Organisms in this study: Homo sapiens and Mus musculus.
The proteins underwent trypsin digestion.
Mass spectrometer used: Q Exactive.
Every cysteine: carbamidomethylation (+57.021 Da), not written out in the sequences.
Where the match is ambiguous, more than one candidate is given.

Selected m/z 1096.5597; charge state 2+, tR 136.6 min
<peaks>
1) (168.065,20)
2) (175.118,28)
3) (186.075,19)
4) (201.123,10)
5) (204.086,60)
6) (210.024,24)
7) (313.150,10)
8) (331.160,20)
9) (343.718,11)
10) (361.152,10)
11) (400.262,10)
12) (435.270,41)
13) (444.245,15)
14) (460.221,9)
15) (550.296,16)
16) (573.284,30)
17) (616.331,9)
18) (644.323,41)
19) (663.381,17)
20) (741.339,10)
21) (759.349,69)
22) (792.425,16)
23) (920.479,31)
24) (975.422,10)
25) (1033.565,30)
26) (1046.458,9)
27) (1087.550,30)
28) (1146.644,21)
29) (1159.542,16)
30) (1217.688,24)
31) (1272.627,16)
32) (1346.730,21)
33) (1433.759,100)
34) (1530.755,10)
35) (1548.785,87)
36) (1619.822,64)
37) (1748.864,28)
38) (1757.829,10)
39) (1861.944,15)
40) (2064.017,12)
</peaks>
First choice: KSDLEAN(deam)SEALIQEIDFLR (0.99)
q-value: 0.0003
Observed mass: 2191.105 Da
Annotated peaks: 175.118 y1; 313.150 b3-H2O; 331.160 b3; 435.270 y3; 444.245 b4; 550.296 y4; 573.284 b5; 616.331 a6; 644.323 b6; 663.381 y5; 741.339 b7-H2O; 759.349 b7; 792.425 y6; 920.479 y7; 975.422 b9; 1033.565 y8; 1046.458 b10; 1087.550 parent-H2O^2; 1146.644 y9; 1159.542 b11; 1217.688 y10; 1272.627 b12; 1346.730 y11; 1433.759 y12; 1548.785 y13; 1619.822 y14; 1748.864 y15; 1757.829 b16; 1861.944 y16; 2064.017 y18